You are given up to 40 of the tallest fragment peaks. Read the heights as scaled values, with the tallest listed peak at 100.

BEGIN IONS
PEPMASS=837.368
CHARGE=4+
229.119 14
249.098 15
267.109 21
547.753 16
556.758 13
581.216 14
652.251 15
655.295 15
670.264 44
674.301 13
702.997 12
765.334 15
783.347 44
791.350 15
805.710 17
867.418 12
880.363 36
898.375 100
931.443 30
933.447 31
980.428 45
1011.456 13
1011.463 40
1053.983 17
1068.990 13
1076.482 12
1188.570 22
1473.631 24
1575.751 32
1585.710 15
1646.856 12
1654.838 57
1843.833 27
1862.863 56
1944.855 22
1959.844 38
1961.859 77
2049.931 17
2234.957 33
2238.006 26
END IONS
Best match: EHSNMAIDLTSSTPNGQHAS(+79.97)PSHMTSTNSVK, probability 0.90
Modifications: phosphorylation on S20
Calculated monoisotopic mass: 3345.4391 Da
Share of listed intensity explained: 53%
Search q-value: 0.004
Source protein: Zinc finger protein Helios (IKZF2, Q9UKS7)
Species: Homo sapiens
Measured neutral mass: 3345.443 Da
Stretches of unproven order: E1-H2, S3-A6, S11-T13, P14-S20, P21-K31
Peak identities: 229.119 [ID internal], 249.098 [b2-H2O], 267.109 [b2], 547.753 [b10-H2O^2], 556.758 [b10^2], 581.216 [b5-H2O], 652.251 [b6-H2O], 670.264 [b6], 765.334 [b7-H2O], 783.347 [b7], 791.350 [b15-NH3^2], 880.363 [b8-H2O], 898.375 [b8], 931.443 [y18-H3PO4^2], 980.428 [y18^2], 1011.456 [b9], 1068.990 [y21-H3PO4^2], 1188.570 [y11], 1959.844 [y18], 2049.931 [y20-H3PO4], 2234.957 [y21]

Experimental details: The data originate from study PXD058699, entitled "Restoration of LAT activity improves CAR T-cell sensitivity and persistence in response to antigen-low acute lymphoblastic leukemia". The sample was taken from Homo sapiens. The peptides result from digestion with trypsin. Instrument: Q Exactive HF-X. Charge deconvolution was applied to those fragments whose charge was readable.